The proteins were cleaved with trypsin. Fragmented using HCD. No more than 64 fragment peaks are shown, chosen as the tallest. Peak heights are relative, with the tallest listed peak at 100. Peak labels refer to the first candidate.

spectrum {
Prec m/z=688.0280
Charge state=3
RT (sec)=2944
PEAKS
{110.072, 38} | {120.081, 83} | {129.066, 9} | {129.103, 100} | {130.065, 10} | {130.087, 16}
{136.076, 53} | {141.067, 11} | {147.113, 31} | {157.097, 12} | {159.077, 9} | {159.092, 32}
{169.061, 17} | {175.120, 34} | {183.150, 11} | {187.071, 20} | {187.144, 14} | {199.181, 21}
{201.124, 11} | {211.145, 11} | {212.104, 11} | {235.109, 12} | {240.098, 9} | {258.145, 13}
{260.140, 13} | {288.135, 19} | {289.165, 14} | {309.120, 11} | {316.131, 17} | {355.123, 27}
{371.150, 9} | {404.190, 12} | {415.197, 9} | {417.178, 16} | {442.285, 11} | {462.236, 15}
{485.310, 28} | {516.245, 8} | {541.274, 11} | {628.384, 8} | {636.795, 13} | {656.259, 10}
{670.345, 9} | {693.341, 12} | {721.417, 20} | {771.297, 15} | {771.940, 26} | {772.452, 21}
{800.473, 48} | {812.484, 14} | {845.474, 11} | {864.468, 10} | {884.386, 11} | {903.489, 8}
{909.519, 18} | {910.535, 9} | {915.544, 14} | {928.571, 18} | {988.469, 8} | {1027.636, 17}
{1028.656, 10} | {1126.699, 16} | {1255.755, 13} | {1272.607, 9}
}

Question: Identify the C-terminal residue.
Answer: K (lysine).

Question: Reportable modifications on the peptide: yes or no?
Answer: No, none.

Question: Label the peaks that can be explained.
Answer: 147.113 y1, 462.236 y3, 800.473 y6, 928.571 y7, 1027.636 y8, 1126.699 y9, 1255.755 y10, 628.384 y10 2+, 721.417 y11 2+, 771.940 y12 2+, 845.474 y13 2+, 187.071 b2, 129.103 y1-H2O, 130.087 y1-NH3, 258.145 y2-H2O, 169.061 b2-H2O, 240.098 b3-H2O, 355.123 b4-H2O, 159.077 a2, 415.197 int WEV, 417.178 int TWE, 516.245 int TWEV, 120.081 immonium F, 159.092 immonium W

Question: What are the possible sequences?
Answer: {"EGADFTWEVVKPLKWEK": "99%"}

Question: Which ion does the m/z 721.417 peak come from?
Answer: Ion: y11 2+. m/z: 721.417. Corresponds to the last 11 residues (WEVVKPLKWEK), charge 2+.

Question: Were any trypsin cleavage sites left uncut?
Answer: Total missed: 1 (after K14).